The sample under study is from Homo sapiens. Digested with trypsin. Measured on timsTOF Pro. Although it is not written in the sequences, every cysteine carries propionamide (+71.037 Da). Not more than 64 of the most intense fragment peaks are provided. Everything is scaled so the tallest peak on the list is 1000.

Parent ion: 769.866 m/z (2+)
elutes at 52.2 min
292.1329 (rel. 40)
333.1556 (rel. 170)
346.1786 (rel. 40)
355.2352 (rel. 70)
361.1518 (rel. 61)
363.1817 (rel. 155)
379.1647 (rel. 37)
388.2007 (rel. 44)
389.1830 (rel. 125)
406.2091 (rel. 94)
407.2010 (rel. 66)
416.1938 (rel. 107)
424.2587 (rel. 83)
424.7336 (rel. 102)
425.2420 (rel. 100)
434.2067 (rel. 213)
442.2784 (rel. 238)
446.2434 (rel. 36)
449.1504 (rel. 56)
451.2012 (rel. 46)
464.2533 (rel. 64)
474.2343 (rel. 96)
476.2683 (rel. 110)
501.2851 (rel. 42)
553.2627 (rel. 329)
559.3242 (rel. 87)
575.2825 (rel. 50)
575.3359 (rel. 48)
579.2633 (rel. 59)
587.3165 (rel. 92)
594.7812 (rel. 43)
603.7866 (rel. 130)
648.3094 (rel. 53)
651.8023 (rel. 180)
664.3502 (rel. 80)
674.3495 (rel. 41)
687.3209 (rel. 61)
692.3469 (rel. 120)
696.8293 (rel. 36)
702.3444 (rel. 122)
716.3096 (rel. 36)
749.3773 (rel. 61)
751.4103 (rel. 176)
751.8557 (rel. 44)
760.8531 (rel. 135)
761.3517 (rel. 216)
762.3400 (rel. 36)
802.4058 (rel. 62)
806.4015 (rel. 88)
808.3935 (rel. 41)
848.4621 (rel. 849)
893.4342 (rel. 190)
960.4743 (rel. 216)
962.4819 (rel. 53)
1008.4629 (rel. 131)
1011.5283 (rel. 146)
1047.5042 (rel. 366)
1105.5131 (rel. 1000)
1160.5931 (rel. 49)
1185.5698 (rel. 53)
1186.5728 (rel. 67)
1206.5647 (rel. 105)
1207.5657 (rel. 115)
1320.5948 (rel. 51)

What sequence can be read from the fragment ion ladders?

Precursor m/z 769.866 at 2+ works out to 1537.717 Da neutral mass.

Reading from the C-terminal end, the y series starts at water plus a proton (19.018):
y? 363.1817: +344.1639 = residues left unassigned
y? 476.2683: +113.0866 = L/I
y? 575.3359: +99.0676 = V
y? 749.3773: +174.0414 = C(+71.04)
y? 806.4015: +57.0242 = G
y? 893.4342: +87.0327 = S
y? 1008.4629: +115.0287 = D
y? 1105.5131: +97.0502 = P
y? 1206.5647: +101.0516 = T
y? 1320.5948: +114.0301 = N
Going from the last y ion to the whole peptide (MH+): 218.13 = residues left unassigned

The b-ion series, read from the N-terminus, with a start of 1.007 (one proton):
b? 333.1556: +332.1483 = residues left unassigned
b? 434.2067: +101.0511 = T

These singly charged ions give only part of the sequence: <218.13>NTPDSGCVL<344.1639>. L is written for L/I.

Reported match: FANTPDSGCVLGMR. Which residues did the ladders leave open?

218.13 = FA (calculated 218.106)
344.1639 = GMR (calculated 344.163)
Total: 1537.702 Da calculated, 1537.717 Da from the precursor.

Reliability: 99%
Fragment annotation: 333.1556 b3 | 363.1817 y3 | 406.2091 a4 | 416.1938 b4-H2O | 434.2067 b4 | 476.2683 y4 | 553.2627 y10^2+ | 575.3359 y5 | 594.7812 y11-H2O^2+ | 603.7866 y11^2+ | 651.8023 y12-H2O^2+ | 687.3209 y13-H2O^2+ | 749.3773 y6 | 760.8531 precursor-H2O^2+ | 761.3517 precursor-NH3^2+ | 806.4015 y7 | 893.4342 y8 | 1008.4629 y9 | 1105.5131 y10 | 1206.5647 y11 | 1207.5657 y11 13C | 1320.5948 y12